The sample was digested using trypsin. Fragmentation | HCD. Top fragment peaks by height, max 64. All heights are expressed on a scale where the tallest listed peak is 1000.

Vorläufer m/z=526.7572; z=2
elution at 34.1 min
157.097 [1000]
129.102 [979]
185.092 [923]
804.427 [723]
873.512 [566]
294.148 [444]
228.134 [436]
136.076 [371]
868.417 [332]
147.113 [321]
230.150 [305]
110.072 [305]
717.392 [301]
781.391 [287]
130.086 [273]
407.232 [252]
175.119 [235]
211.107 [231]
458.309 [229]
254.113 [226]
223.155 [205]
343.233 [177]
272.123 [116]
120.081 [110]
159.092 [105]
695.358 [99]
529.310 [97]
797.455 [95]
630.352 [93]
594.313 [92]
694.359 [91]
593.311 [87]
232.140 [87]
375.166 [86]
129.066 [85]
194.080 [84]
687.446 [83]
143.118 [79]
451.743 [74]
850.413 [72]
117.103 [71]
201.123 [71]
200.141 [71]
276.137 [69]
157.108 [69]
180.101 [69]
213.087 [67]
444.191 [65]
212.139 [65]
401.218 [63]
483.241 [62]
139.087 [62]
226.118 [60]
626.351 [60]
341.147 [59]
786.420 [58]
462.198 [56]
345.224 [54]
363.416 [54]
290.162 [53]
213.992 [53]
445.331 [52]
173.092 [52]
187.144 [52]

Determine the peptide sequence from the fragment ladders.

The precursor ion at m/z 526.7572 carries charge 2+, so its neutral mass is 1051.500 Da.

With water plus a proton (19.018) as the starting point, the y ladder from the C-terminus reads:
y1 147.113: +128.095 = K
y2 294.148: +147.035 = M(+15.99)
y3 407.232: +113.084 = L/I
y4 593.311: +186.079 = W
y5 694.359: +101.048 = T
y6 781.391: +87.032 = S
y7 868.417: +87.026 = S
Last y ion to whole peptide (MH+): 184.09 = a gap that may be P + S (this step gives no order)

b ions: N-terminus first, starting mass one proton (1.007):
b2 185.092: +184.085 = a gap that may be P + S (this step gives no order)
b3 272.123: +87.031 = S

These singly charged ions give only part of the sequence: <184.085>SSTWLM(ox)K. Leu and Ile weigh the same, so both are written L.

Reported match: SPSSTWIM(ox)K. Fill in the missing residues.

184.085: SP, 184.085 by calculation
Peptide mass: 1051.501 Da (calculated).

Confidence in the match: almost certain, 99%
Labelled peaks:
  129.102 y1-18
  130.086 y1-17
  147.113 y1
  157.097 a2
  159.092 immonium W
  185.092 b2
  230.150 y2-64
  254.113 b3-18
  272.123 b3
  276.137 y2-18
  294.148 y2
  341.147 b4-18
  343.233 y3-64
  375.166 internal STW
  401.218 internal TWI
  407.232 y3
  462.198 internal SSTW
  483.241 y8(2+)
  529.310 y4-64
  593.311 y4
  694.359 y5
  717.392 y6-64
  781.391 y6
  804.427 y7-64
  850.413 y7-18
  868.417 y7